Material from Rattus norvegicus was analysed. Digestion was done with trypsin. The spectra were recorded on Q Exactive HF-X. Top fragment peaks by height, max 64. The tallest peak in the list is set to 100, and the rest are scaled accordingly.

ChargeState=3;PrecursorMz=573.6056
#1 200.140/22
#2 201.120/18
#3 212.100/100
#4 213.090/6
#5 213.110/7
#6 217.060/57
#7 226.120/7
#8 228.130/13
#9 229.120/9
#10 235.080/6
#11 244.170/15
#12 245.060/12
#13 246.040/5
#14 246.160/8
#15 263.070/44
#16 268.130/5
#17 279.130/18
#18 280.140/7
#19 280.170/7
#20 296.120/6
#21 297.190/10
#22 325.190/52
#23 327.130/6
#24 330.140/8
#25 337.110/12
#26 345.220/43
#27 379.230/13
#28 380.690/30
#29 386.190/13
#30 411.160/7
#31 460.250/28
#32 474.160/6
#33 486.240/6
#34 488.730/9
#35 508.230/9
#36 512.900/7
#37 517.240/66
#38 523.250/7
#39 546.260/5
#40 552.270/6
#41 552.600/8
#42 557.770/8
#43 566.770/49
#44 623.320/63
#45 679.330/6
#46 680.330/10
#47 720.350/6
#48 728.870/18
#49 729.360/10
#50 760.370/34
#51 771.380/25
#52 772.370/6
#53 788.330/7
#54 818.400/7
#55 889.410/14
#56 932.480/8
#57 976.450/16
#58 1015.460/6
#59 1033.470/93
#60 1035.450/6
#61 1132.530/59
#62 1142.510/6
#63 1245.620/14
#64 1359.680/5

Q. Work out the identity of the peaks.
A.
  246.160 y2 +AR
  345.220 y3 +V
  460.250 y4 +D
  623.320 y5 +Y
  760.370 y6 +H
  380.690 y6 2+
  889.410 y7 +E
  976.450 y8 +S
  488.730 y8 2+
  1033.470 y9 +G
  517.240 y9 2+
  1132.530 y10 +V
  566.770 y10 2+
  1245.620 y11 +I
  1359.680 y12 +N
  680.330 y12 2+
  728.870 y13 2+ +P
  486.240 y13 3+
  263.070 b2 +M(ox)D
  474.160 b4 +PN
  1015.460 y9-H2O
  508.230 y9-H2O 2+
  557.770 y10-H2O 2+
  720.350 y13-NH3 2+
  245.060 b2-H2O
  523.250 b5-CH4SO
  327.130 internal-DPN
  411.160 internal-GSEH

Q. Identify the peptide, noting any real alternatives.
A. M(ox)DPNIVGSEHYDVAR
Certainty: fairly confident, 90%